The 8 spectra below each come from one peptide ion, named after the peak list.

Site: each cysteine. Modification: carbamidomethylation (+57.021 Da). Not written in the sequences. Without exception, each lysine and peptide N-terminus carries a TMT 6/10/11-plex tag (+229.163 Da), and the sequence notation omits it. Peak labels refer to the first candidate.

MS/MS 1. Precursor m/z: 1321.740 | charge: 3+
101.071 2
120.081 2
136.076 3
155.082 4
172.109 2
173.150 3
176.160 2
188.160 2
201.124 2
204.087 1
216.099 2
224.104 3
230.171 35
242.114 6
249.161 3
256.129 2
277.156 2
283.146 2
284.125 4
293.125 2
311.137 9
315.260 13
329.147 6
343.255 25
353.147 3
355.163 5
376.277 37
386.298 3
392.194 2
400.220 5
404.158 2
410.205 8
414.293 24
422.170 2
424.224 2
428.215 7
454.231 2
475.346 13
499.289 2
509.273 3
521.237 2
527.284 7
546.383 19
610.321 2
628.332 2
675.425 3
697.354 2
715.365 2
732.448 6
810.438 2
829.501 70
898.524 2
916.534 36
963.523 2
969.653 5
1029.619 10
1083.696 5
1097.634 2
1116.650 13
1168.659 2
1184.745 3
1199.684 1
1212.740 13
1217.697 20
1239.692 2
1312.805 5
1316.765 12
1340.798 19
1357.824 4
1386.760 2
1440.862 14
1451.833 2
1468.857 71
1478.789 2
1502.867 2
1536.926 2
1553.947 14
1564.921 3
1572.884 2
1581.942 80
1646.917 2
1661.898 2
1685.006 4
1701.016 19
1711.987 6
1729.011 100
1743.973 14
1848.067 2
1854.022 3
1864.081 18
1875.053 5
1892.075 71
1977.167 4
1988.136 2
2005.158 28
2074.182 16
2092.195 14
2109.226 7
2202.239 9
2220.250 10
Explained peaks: 376.277 [y(1) +K], 475.346 [y(2) +V], 546.383 [y(3) +A], 675.425 [y(4) +E], 732.448 [y(5) +G], 829.501 [y(6) +P], 916.534 [y(7) +S], 1029.619 [y(8) +L], 1116.650 [y(9) +S], 1217.697 [y(10) +T], 1316.765 [y(11) +V], 1502.867 [y(13) +SV], 1646.917 [y(15) +GS], 1743.973 [y(16) +P], 343.255 [b(1) +I], 414.293 [b(2) +A], 969.653 [b(5) +PTK], 1083.696 [b(6) +N], 1212.740 [b(7) +E], 1340.798 [b(8) +Q], 1468.857 [b(9) +Q], 1581.942 [b(10) +L], 1729.011 [b(11) +F], 1892.075 [b(12) +Y], 2005.158 [b(13) +I], 2092.195 [b(14) +S], 2220.250 [b(15) +Q], 898.524 [y(7)-18], 1199.684 [y(10)-18], 1572.884 [y(14)-17], 1854.022 [y(17)-18], 1451.833 [b(9)-17], 1564.921 [b(10)-17], 1711.987 [b(11)-17], 1875.053 [b(12)-17], 1988.136 [b(13)-17], 2074.182 [b(14)-18], 2202.239 [b(15)-18], 315.260 [a(1)], 386.298 [a(2)], 1184.745 [a(7)], 1312.805 [a(8)], 1440.862 [a(9)], 1553.947 [a(10)], 1701.016 [a(11)], 1864.081 [a(12)], 1977.167 [a(13)], 155.082 [internal-PG], 201.124 [internal-IS], 216.099 [internal-SQ], 224.104 [internal-PGS-18], 242.114 [internal-PGS], 249.161 [internal-YI-28], 277.156 [internal-YI], 283.146 [internal-FY-28], 284.125 [internal-PGE], 311.137 [internal-FY], 329.147 [internal-PGSS], 355.163 [internal-PGEA], 424.224 [internal-LFY], 428.215 [internal-PGSSV], 454.231 [internal-PGEAV], 527.284 [internal-PGSSVV], 101.071 [Imm-Q], 120.081 [Imm-F], 136.076 [Imm-Y], 230.171 [whole tag]
Matches: {"IAPTKNEQQLFYISQPGSSVVTSLSPGEAVK": "99%"}
Share of listed intensity explained: 92%; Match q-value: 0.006

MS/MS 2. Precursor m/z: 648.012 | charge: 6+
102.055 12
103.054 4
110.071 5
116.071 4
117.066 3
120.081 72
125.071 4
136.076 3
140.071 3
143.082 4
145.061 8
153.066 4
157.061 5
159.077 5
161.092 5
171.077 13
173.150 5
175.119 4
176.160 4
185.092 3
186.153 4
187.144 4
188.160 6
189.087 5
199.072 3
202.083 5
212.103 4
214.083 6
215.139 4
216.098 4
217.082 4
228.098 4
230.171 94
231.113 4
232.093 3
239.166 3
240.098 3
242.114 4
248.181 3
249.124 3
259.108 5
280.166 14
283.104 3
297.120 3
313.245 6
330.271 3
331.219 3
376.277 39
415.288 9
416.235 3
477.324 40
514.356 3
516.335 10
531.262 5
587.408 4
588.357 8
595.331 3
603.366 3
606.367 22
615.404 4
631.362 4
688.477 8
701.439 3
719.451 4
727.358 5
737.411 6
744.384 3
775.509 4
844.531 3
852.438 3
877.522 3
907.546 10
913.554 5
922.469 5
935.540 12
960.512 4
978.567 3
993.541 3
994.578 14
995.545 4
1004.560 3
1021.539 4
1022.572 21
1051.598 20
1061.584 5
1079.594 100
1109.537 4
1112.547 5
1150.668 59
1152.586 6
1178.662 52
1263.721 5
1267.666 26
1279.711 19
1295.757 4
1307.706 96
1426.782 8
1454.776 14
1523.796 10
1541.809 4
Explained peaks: 376.277 [y(1) +K], 477.324 [y(2) +T], 239.166 [y(2)^2+], 606.367 [y(3) +E], 719.451 [y(4) +L], 877.522 [y(6) +GT], 978.567 [y(7) +T], 331.219 [b(1) +T], 688.477 [b(2) +K], 775.509 [b(3) +S], 935.540 [b(4) +C], 1022.572 [b(5) +S], 1079.594 [b(6) +G], 1178.662 [b(7) +V], 1307.706 [b(8) +E], 1454.776 [b(9) +F], 1541.809 [b(10) +S], 588.357 [y(3)-18], 701.439 [y(4)-18], 1004.560 [b(5)-18], 1061.584 [b(6)-18], 1523.796 [b(10)-18], 907.546 [a(4)], 994.578 [a(5)], 1051.598 [a(6)], 1150.668 [a(7)], 1279.711 [a(8)], 1426.782 [a(9)], 117.066 [internal-SG-28], 145.061 [internal-SG], 159.077 [internal-TG], 161.092 [internal-ST-28], 171.077 [internal-ST-18], 187.144 [internal-TL-28], 189.087 [internal-ST], 199.072 [internal-TD-18], 202.083 [internal-SN], 214.083 [internal-SGS-18], 215.139 [internal-TL], 216.098 [internal-NT], 217.082 [internal-TD], 232.093 [internal-SGS], 415.288 [internal-GK], 514.356 [internal-GKV], 516.335 [internal-TGK], 615.404 [internal-TGKV], 631.362 [internal-DTGK], 102.055 [Imm-E], 120.081 [Imm-F], 230.171 [whole tag]
Matches: {"TKSCSGVEFSTSGSSNTDTGKVTGTLETK": "99%"}
Share of listed intensity explained: 79%; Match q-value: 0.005

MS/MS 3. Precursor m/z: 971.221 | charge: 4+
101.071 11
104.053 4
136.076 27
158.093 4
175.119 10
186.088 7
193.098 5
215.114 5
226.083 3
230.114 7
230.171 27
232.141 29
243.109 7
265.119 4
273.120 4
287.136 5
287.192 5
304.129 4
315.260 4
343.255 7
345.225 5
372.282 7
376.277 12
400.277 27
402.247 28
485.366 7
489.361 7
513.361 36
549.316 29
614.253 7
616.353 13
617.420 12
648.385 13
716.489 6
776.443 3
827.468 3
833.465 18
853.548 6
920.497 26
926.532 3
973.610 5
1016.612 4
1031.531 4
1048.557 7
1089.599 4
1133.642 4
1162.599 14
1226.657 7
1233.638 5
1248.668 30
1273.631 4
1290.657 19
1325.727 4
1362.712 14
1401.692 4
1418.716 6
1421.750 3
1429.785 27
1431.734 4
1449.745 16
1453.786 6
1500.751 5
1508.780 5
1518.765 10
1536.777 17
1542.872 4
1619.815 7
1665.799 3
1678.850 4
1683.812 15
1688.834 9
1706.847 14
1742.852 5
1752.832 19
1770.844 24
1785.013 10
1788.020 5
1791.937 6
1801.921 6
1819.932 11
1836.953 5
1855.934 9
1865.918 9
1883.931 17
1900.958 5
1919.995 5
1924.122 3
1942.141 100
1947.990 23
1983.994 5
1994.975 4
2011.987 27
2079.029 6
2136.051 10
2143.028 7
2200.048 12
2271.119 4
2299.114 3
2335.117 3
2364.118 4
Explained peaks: 175.119 [y(1) +R], 232.141 [y(2) +G], 345.225 [y(3) +L], 402.247 [y(4) +G], 549.316 [y(5) +F], 648.385 [y(6) +V], 776.443 [y(7) +Q], 833.465 [y(8) +G], 920.497 [y(9) +S], 1048.557 [y(10) +Q], 1162.599 [y(11) +N], 1233.638 [y(12) +A], 1290.657 [y(13) +G], 1418.716 [y(14) +Q], 343.255 [b(1) +L], 400.277 [b(2) +G], 616.353 [b(4) +TD], 973.610 [b(5) +K], 1133.642 [b(6) +C], 1248.668 [b(7) +D], 1362.712 [b(8) +N], 1449.745 [b(9) +S], 1536.777 [b(10) +S], 1683.812 [b(11) +M[Oxidation]], 1770.844 [b(12) +S], 1883.931 [b(13) +L], 2011.987 [b(14) +Q], 2143.028 [b(15) +M], 2200.048 [b(16) +G], 158.093 [y(1)-17], 215.114 [y(2)-17], 1031.531 [y(10)-17], 1273.631 [y(13)-17], 1401.692 [y(14)-17], 1431.734 [b(9)-18], 1518.765 [b(10)-18], 1619.815 [b(11)-64], 1665.799 [b(11)-18], 1706.847 [b(12)-64], 1752.832 [b(12)-18], 1819.932 [b(13)-64], 1865.918 [b(13)-18], 1947.990 [b(14)-64], 1994.975 [b(14)-17], 2079.029 [b(15)-64], 2136.051 [b(16)-64], 2299.114 [b(17)-64], 315.260 [a(1)], 372.282 [a(2)], 1421.750 [a(9)], 1508.780 [a(10)], 1742.852 [a(12)], 1855.934 [a(13)], 1983.994 [a(14)], 186.088 [internal-QG], 230.114 [internal-TQ], 243.109 [internal-NQ], 265.119 [internal-YT], 273.120 [internal-QSG], 287.136 [internal-TQG], 101.071 [Imm-Q], 104.053 [Imm-M], 136.076 [Imm-Y], 230.171 [whole tag]
Matches: {"LGTDKCDNSSM[Oxidation]SLQMGYTQGANQSGQVFGLGR": "99%"}
Share of listed intensity explained: 68%; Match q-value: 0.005

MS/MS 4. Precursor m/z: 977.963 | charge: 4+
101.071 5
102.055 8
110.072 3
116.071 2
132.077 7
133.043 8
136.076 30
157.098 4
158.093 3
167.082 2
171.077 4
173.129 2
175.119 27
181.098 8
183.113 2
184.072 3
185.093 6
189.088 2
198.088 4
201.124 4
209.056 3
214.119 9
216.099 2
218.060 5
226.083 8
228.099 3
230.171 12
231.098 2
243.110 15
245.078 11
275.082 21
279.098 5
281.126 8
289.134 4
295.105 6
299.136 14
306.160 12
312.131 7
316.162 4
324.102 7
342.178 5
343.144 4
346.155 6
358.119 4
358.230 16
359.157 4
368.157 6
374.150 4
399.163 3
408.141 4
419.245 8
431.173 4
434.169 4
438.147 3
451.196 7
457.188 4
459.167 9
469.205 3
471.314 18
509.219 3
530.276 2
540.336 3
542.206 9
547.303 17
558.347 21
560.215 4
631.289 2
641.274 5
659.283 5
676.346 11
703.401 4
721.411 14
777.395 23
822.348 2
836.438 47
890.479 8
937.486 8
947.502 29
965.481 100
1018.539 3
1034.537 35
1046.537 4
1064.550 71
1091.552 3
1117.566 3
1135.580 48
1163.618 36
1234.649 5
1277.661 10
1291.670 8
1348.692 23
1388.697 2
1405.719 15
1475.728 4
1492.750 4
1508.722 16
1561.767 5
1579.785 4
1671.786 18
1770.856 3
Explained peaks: 175.119 [y(1) +R], 306.160 [y(2) +M], 419.245 [y(3) +L], 547.303 [y(4) +Q], 676.346 [y(5) +E], 777.395 [y(6) +T], 890.479 [y(7) +L], 947.502 [y(8) +G], 1034.537 [y(9) +S], 1135.580 [y(10) +T], 1234.649 [y(11) +V], 1291.670 [y(12) +G], 1348.692 [y(13) +G], 1508.722 [y(14) +C], 1671.786 [y(15) +Y], 1770.856 [y(16) +V], 358.230 [b(1) +Q], 471.314 [b(2) +L], 558.347 [b(3) +S], 721.411 [b(4) +Y], 836.438 [b(5) +D], 965.481 [b(6) +E], 1064.550 [b(7) +V], 1163.618 [b(8) +V], 1277.661 [b(9) +N], 1405.719 [b(10) +Q], 1492.750 [b(11) +S], 1579.785 [b(12) +S], 158.093 [y(1)-17], 289.134 [y(2)-17], 530.276 [y(4)-17], 1117.566 [y(10)-18], 540.336 [b(3)-18], 703.401 [b(4)-18], 1046.537 [b(7)-18], 1388.697 [b(10)-17], 1475.728 [b(11)-17], 1561.767 [b(12)-18], 937.486 [a(6)], 157.098 [internal-GV], 167.082 [internal-SP-18], 171.077 [internal-TS-18], 173.129 [internal-LS-28], 183.113 [internal-LS-18], 185.093 [internal-SP], 189.088 [internal-TS], 198.088 [internal-QS-18], 201.124 [internal-LS], 214.119 [internal-VN], 216.099 [internal-QS], 218.060 [internal-CG], 231.098 [internal-TE], 243.110 [internal-NQ], 245.078 [internal-DE], 275.082 [internal-NC], 279.098 [internal-YD], 281.126 [internal-PSN-18], 299.136 [internal-PSN], 324.102 [internal-YC], 342.178 [internal-VNQ], 359.157 [internal-TEQ], 374.150 [internal-CGGV], 408.141 [internal-YDE], 438.147 [internal-YCGG], 459.167 [internal-PSNC], 560.215 [internal-PSNCT], 659.283 [internal-PSNCTV], 101.071 [Imm-Q], 102.055 [Imm-E], 133.043 [Imm-C(cam)], 136.076 [Imm-Y], 230.171 [whole tag]
Matches: {"QLSYDEVVNQSSPSNCTVYCGGVTSGLTEQLMR": "99%"}
Share of listed intensity explained: 88%; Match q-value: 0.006

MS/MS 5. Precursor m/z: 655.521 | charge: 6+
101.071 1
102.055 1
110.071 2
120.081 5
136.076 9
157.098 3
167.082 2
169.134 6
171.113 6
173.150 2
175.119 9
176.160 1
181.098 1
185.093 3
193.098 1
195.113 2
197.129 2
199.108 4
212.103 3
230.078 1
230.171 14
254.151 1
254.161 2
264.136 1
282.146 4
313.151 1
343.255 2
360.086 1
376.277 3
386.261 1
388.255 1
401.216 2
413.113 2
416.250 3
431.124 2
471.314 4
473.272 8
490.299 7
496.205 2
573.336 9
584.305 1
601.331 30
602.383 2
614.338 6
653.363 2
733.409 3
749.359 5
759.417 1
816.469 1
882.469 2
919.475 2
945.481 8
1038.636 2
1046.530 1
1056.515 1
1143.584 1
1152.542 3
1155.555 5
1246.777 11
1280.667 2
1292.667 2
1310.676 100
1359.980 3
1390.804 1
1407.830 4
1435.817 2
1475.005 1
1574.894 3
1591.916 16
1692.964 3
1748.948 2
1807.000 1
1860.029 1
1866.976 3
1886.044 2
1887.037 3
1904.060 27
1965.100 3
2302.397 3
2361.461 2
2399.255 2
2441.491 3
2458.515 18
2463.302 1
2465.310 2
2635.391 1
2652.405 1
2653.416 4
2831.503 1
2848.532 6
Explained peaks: 175.119 [y(1) +R], 401.216 [y(3) +PE], 614.338 [y(5) +GR], 1407.830 [y(10)], 1591.916 [y(12) +PS], 1692.964 [y(13) +T], 1807.000 [y(14) +N], 1904.060 [y(15) +P], 2399.255 [y(20)], 2652.405 [y(22) +PR], 2848.532 [y(24) +PV], 416.250 [b(1) +W], 473.272 [b(2) +G], 601.331 [b(3) +Q], 882.469 [b(6) +PPS], 1390.804 [y(10)-17], 1574.894 [y(12)-17], 1886.044 [y(15)-18], 1887.037 [y(15)-17], 2635.391 [y(22)-17], 2831.503 [y(24)-17], 584.305 [b(3)-17], 388.255 [a(1)], 573.336 [a(3)], 264.136 [internal-PPS-18], 282.146 [internal-PPS], 313.151 [internal-PNT], 496.205 [internal-PPDAD], 101.071 [Imm-Q], 102.055 [Imm-E], 230.171 [whole tag], 2653.416 [y(22) isotope]
Matches: {"WGQPPSPTPVPRPPDADPNTPSPKPLEGRPER": "90%"}
Share of listed intensity explained: 38%; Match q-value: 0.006

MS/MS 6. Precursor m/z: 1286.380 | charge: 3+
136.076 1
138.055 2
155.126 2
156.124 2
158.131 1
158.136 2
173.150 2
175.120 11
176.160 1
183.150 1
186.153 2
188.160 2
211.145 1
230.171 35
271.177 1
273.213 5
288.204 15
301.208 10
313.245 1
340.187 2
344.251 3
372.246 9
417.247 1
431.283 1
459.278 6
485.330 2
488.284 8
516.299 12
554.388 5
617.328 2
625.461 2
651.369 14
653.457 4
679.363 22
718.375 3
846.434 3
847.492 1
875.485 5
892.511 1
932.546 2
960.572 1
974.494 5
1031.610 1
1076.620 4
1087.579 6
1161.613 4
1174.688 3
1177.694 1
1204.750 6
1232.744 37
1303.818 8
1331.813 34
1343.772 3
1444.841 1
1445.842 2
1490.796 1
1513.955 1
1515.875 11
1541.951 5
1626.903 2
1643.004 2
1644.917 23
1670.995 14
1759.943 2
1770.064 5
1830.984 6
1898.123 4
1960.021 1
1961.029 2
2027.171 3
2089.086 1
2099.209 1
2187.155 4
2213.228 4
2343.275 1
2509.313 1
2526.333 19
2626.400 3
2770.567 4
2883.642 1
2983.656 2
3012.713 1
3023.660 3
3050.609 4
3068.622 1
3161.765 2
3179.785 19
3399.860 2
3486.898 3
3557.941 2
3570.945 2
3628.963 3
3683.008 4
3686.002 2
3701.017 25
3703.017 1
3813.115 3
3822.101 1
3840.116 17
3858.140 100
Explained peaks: 175.120 [y(1) +R], 288.204 [y(2) +L], 417.247 [y(3) +E], 488.284 [y(4) +A], 617.328 [y(5) +E], 718.375 [y(6) +T], 846.434 [y(7) +Q], 974.494 [y(8) +Q], 1087.579 [y(9) +L], 1444.841 [y(10) +K], 1515.875 [y(11) +A], 1644.917 [y(12) +E], 1759.943 [y(13) +D], 1830.984 [y(14) +A], 1960.021 [y(15) +E], 2187.155 [y(17) +VQ], 2526.333 [y(20) +PLE], 301.208 [b(1) +A], 372.246 [b(2) +A], 459.278 [b(3) +S], 516.299 [b(4) +G], 679.363 [b(5) +Y], 875.485 [b(7) +PV], 1232.744 [b(8) +K], 1331.813 [b(9) +V], 1541.951 [b(11) +PL], 1670.995 [b(12) +E], 1770.064 [b(13) +V], 1898.123 [b(14) +Q], 2027.171 [b(15) +E], 2213.228 [b(17) +AD], 2770.567 [b(20) +EAK], 2883.642 [b(21) +L], 3683.008 [b(28)], 271.177 [y(2)-17], 1626.903 [y(12)-18], 2509.313 [y(20)-17], 3161.765 [y(24)-17], 273.213 [a(1)], 344.251 [a(2)], 431.283 [a(3)], 651.369 [a(5)], 847.492 [a(7)], 1204.750 [a(8)], 1303.818 [a(9)], 1513.955 [a(11)], 1643.004 [a(12)], 183.150 [internal-PL-28], 211.145 [internal-PL], 340.187 [internal-PLE], 554.388 [internal-PVK], 653.457 [internal-PVKV], 136.076 [Imm-Y], 230.171 [whole tag], 1445.842 [y(10) isotope], 1961.029 [y(15) isotope]
Matches: {"AASGYPVKVPLEVQEADEAKLQQTEAELR": "99%"}
Share of listed intensity explained: 62%; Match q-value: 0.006

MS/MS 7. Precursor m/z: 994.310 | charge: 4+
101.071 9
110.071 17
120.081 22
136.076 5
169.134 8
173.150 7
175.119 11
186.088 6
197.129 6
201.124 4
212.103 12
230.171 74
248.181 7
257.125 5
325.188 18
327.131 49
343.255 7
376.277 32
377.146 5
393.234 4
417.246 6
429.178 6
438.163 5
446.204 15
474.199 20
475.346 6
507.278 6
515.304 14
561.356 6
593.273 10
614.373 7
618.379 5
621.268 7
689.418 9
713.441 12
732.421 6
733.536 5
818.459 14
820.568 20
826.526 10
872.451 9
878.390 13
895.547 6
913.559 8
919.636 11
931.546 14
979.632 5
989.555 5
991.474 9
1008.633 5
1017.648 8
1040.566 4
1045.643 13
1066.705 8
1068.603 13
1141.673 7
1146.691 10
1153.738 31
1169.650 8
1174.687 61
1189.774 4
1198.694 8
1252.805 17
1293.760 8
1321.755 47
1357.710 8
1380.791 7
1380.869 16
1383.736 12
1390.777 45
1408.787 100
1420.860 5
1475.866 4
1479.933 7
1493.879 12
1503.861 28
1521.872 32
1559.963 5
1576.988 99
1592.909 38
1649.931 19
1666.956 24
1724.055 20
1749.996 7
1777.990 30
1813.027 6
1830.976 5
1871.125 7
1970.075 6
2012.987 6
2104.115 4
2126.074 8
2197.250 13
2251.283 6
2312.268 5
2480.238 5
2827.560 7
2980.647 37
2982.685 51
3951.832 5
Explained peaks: 376.277 [y(1) +K], 733.536 [y(2) +K], 820.568 [y(3) +S], 919.636 [y(4) +V], 1066.705 [y(5) +F], 1153.738 [y(6) +S], 1252.805 [y(7) +V], 1380.869 [y(8) +Q], 1479.933 [y(9) +V], 1576.988 [y(10) +P], 1724.055 [y(11) +F], 1871.125 [y(12) +F], 2197.250 [y(15) +PND], 818.459 [y(18)^3+ +AGQ], 1045.643 [b(6)], 1174.687 [b(7) +E], 1321.755 [b(8) +F], 1408.787 [b(9) +S], 1521.872 [b(10) +I], 1592.909 [b(11) +A], 1649.931 [b(12) +G], 1777.990 [b(13) +Q], 2104.115 [b(16) +PND], 1559.963 [y(10)-17], 1390.777 [b(9)-18], 1503.861 [b(10)-18], 1017.648 [a(6)], 1146.691 [a(7)], 1293.760 [a(8)], 1380.791 [a(9)], 1493.879 [a(10)], 1749.996 [a(13)], 169.134 [internal-PV-28], 186.088 [internal-GQ], 197.129 [internal-PV], 201.124 [internal-SL], 212.103 [internal-PN], 257.125 [internal-AGQ], 325.188 [internal-PVQ], 327.131 [internal-PND], 377.146 [internal-NDF], 474.199 [internal-PNDF], 621.268 [internal-PNDFF], 101.071 [Imm-Q], 120.081 [Imm-F], 230.171 [whole tag]
Matches: {"NKSGSLEFSIAGQPNDFFPVQVSFVSKK": "99%"}
Share of listed intensity explained: 67%; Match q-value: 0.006

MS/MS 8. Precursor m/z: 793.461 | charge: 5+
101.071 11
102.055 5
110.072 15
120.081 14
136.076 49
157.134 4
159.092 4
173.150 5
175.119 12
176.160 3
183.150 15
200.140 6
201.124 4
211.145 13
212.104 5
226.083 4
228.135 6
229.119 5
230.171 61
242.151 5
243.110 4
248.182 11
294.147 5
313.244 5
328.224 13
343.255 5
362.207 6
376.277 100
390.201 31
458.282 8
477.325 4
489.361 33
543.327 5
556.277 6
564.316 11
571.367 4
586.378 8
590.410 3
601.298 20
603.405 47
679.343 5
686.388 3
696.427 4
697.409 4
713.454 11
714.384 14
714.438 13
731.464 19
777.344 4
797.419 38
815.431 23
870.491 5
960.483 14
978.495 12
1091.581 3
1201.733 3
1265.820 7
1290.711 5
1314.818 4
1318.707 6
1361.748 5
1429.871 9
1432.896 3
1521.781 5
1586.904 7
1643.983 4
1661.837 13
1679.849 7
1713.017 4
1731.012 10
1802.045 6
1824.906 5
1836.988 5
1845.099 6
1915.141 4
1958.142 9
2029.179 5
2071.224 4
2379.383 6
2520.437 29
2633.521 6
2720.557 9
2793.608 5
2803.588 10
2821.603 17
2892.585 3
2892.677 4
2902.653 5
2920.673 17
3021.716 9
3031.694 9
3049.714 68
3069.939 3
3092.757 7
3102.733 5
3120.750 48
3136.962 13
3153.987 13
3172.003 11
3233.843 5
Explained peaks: 376.277 [y(1) +K], 489.361 [y(2) +L], 603.405 [y(3) +N], 731.464 [y(4) +Q], 390.201 [b(1) +C], 601.298 [b(3) +PN], 714.384 [b(4) +L], 815.431 [b(5) +T], 978.495 [b(6) +Y], 1091.581 [b(7) +L], 1318.707 [b(9) +NL], 586.378 [y(3)-17], 713.454 [y(4)-18], 714.438 [y(4)-17], 797.419 [b(5)-18], 960.483 [b(6)-18], 2803.588 [b(19)-17], 2902.653 [b(20)-17], 3031.694 [b(21)-17], 3102.733 [b(22)-17], 362.207 [a(1)], 686.388 [a(4)], 1290.711 [a(9)], 101.071 [Imm-Q], 102.055 [Imm-E], 136.076 [Imm-Y], 230.171 [whole tag]
Matches: {"CPNLTYLNLSGNKIKDLSTVEALQNLK": "90%"}
Share of listed intensity explained: 47%; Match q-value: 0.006

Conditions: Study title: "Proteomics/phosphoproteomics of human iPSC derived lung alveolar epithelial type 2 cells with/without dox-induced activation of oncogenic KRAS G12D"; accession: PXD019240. Taxon: Homo sapiens. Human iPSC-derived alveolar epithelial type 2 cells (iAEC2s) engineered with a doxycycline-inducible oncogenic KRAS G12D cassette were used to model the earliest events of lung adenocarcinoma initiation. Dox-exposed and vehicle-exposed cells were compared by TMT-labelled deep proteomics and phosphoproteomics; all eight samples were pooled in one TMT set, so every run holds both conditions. The proteins were cleaved with trypsin. Which instrument? Q Exactive HF-X. Where isotope peaks gave a fragment's charge, it was converted to its singly charged m/z.